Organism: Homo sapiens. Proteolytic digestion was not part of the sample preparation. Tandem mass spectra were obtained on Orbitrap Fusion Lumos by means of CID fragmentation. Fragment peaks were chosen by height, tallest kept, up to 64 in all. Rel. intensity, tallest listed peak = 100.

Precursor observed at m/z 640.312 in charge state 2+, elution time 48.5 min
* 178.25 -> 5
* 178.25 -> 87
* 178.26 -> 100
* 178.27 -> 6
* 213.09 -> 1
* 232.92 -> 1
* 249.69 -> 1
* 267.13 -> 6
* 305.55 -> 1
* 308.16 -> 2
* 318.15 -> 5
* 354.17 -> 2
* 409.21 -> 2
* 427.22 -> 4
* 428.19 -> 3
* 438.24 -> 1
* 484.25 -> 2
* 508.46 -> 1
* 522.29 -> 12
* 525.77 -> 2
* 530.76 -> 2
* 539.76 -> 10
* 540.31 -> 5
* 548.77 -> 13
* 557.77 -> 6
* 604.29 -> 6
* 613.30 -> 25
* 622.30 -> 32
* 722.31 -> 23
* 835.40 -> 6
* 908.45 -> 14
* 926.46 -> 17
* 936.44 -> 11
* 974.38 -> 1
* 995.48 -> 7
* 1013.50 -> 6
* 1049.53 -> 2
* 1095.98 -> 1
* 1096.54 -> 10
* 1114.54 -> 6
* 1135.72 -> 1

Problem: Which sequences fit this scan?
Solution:
1) ETITLSHGSSTF	confident, 99%

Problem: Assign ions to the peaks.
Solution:
b2-H2O: 213.09
y2: 267.13
y6++: 318.15
y3: 354.17
b4-H2O: 427.22
b5-H2O: 540.31
b11-H2O++: 548.77
b11++: 557.77
y7: 722.31
y8: 835.40
b9-H2O: 908.45
b9: 926.46
y9: 936.44
b10-H2O: 995.48
b10: 1013.50
y10: 1049.53
b11-H2O: 1096.54
b11: 1114.54

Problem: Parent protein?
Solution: Inter-alpha-trypsin inhibitor heavy chain H2 (ITIH2, P19823), residues 778 to 789.

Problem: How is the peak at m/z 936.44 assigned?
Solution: m/z 936.44 is y9: the last 9 residues (TLSHGSSTF), charge 1+.